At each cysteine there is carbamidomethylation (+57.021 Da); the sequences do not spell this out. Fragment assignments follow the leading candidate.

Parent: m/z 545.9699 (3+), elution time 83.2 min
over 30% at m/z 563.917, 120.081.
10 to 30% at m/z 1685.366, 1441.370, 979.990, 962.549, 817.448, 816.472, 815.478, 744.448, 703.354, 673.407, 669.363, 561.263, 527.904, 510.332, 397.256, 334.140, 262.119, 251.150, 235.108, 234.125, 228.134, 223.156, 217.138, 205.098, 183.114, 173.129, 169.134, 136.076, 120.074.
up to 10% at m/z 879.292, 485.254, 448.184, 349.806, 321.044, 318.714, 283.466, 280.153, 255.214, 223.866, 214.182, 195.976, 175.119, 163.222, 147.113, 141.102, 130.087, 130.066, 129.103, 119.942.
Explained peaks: y1 +K (147.113) | y3 +HI (397.256) | y4 +I (510.332) | y5 +Y (673.407) | y6 +A (744.448) | y7 +A (815.478) | y8 +F (962.549) | b2 +IN (228.134) | b5 +FGE (561.263) | y1-H2O (129.103) | y1-NH3 (130.087) | int(FGE) (334.140) | int(NFGE) (448.184) | int(AYIH) (485.254) | imm. F (120.081) | imm. Y (136.076)
Leading candidate: INFGEIFAAYIHIK
Match confidence: 0.99
Calculated monoisotopic mass: 1634.8821 Da
Precursor error: +3.5 ppm
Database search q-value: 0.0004

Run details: The peptides result from digestion with trypsin. These are HCD spectra.